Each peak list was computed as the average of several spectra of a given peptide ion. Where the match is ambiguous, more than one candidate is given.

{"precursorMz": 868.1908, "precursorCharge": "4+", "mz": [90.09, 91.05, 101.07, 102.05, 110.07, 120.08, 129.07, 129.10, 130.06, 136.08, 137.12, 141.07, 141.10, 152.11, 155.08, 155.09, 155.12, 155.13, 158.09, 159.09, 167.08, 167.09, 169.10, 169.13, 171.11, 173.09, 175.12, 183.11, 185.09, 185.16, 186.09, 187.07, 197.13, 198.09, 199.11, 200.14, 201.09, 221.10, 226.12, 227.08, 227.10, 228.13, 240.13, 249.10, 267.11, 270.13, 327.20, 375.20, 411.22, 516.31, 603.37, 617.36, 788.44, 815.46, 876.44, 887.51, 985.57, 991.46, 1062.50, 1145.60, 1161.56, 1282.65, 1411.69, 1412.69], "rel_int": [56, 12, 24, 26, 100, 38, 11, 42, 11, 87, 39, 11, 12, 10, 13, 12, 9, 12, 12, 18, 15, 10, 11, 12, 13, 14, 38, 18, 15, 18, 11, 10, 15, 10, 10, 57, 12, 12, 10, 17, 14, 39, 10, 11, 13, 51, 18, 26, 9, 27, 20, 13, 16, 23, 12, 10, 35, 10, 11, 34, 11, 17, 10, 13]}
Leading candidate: ENGTLSGSSLTMIEGVRNLVEHC(cam)GIALDEVLR
Match confidence: 0.60
Peak assignments:
- 110.07: immonium H
- 175.12: y1
- 985.57: y9
- 1145.60: y10
- 516.31: y4
- 102.05: a1
- 815.46: y7
- 327.20: internal-NLV
- 1282.65: y11
- 1412.69: y12 13C
- 158.09: y1-NH3
- 1411.69: y12

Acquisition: Organism of origin: Escherichia coli. Acquired with HCD fragmentation.